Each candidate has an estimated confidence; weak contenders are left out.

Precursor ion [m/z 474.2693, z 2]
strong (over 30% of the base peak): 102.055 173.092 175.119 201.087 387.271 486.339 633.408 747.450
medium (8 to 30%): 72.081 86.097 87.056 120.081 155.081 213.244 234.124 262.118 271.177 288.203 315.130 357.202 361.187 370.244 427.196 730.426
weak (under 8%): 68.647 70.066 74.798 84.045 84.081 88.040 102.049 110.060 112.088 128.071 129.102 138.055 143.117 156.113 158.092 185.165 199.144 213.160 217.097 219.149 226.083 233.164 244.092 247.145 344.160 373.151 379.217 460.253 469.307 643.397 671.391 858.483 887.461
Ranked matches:
1) AENFVVLR 0.99
Matched intensity: 87%
Taxon: Dreissena polymorpha
Stretches of unproven order: A1-E2
Ions assigned:
* 72.081 = imm. V
* 84.045 = imm. E-H2O
* 86.097 = imm. L/I
* 87.056 = imm. N
* 102.055 = imm. E
* 112.088 = imm. R-NH3
* 120.081 = imm. F
* 158.092 = y(1)-NH3
* 173.092 = a(2)
* 175.119 = y(1)
* 185.165 = internal VL-CO
* 199.144 = internal VV
* 201.087 = b(2)
* 213.160 = internal VL
* 219.149 = internal FV-CO
* 226.083 = internal EN-H2O
* 234.124 = internal NF-CO
* 244.092 = internal EN
* 247.145 = internal FV
* 262.118 = internal NF
* 271.177 = y(2)-NH3
* 288.203 = y(2)
* 315.130 = b(3)
* 361.187 = internal NFV
* 370.244 = y(3)-NH3
* 387.271 = y(3)
* 460.253 = internal NFVV
* 486.339 = y(4)
* 633.408 = y(5)
* 730.426 = y(6)-NH3
* 747.450 = y(6)
* 858.483 = y(7)-H2O

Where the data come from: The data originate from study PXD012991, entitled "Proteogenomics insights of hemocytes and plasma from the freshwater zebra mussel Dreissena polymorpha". Sample origin: Dreissena polymorpha. Protease: trypsin. Recorded on Q Exactive.